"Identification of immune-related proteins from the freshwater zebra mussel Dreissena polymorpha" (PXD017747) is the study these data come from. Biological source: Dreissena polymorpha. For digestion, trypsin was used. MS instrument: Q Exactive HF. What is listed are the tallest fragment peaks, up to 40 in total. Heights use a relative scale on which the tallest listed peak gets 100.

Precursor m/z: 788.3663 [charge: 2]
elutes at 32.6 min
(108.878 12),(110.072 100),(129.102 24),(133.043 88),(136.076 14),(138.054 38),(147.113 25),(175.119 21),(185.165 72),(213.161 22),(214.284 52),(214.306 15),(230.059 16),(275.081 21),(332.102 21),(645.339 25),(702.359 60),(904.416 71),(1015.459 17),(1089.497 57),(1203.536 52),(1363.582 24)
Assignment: VLC(cam)NGQDSGPC(cam)QLK
Estimated probability: 99%
Mods: carbamidomethylation on C3 and carbamidomethylation on C11 | Chemical formula: C63H106N20O23S2 | Theoretical neutral mass: 1574.7181 Da | Precursor mass error: -0.0 ppm | Intensity explained: 68% | Cleavages seen: 7 of 13 | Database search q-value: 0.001 | From protein: MD-2-related lipid-recognition domain-containing protein (DPMN_088796, A0A9D4QY75) | Protein positions: 36-49 | Taxon: Dreissena polymorpha
Fragment assignments: 129.102 -> y_1-H2O | 133.043 -> immonium C(cam) | 147.113 -> y_1 | 185.165 -> a_2 | 213.161 -> b_2 | 275.081 -> internal-C(cam)N | 332.102 -> internal-C(cam)NG | 645.339 -> y_5 | 702.359 -> y_6 | 904.416 -> y_8 | 1015.459 -> y_9-NH3 | 1089.497 -> y_10 | 1203.536 -> y_11 | 1363.582 -> y_12